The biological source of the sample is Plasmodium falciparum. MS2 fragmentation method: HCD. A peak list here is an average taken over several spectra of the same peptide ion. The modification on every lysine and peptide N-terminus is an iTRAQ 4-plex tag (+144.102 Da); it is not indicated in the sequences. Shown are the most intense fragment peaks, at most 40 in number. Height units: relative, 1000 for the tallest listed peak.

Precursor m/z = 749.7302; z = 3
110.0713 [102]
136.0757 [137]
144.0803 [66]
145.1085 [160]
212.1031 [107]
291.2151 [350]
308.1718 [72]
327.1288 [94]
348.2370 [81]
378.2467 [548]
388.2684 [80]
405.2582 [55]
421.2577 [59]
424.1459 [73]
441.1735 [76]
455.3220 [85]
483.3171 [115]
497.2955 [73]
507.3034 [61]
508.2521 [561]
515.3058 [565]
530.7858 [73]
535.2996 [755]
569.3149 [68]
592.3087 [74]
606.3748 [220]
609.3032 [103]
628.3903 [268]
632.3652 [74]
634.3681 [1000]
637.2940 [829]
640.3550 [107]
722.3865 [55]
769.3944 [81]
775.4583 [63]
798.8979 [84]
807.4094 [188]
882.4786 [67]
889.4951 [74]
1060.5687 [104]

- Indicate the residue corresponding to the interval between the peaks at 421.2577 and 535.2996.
  The difference is 114.0419, which corresponds to asparagine (N), residue mass 114.0429.

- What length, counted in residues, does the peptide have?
  17 residues.

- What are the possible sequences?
  YINVPNDNIGNNFLHSK (near certain)

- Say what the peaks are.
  [(110.0713, "immonium H"), (136.0757, "immonium Y"), (145.1085, "intact tag"), (212.1031, "internal PN"), (291.2151, "y1+"), (308.1718, "b1+"), (327.1288, "internal PND"), (378.2467, "y2+"), (421.2577, "b2+"), (441.1735, "internal PNDN"), (497.2955, "y3-H2O+"), (507.3034, "a3+"), (515.3058, "y3+"), (530.7858, "y8++"), (535.2996, "b3+"), (606.3748, "a4+"), (628.3903, "y4+"), (634.3681, "b4+"), (775.4583, "y5+"), (798.8979, "y13-NH3++"), (807.4094, "y13++"), (889.4951, "y6+"), (1060.5687, "y8+")]

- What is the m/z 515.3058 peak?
  Ion: y3+. m/z: 515.3058. Corresponds to the last 3 residues (HSK), charge 1+.

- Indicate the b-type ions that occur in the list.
  b1, b2, b3 and b4.

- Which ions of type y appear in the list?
  y1, y2, y3, y4, y5, y6, y8 and y13.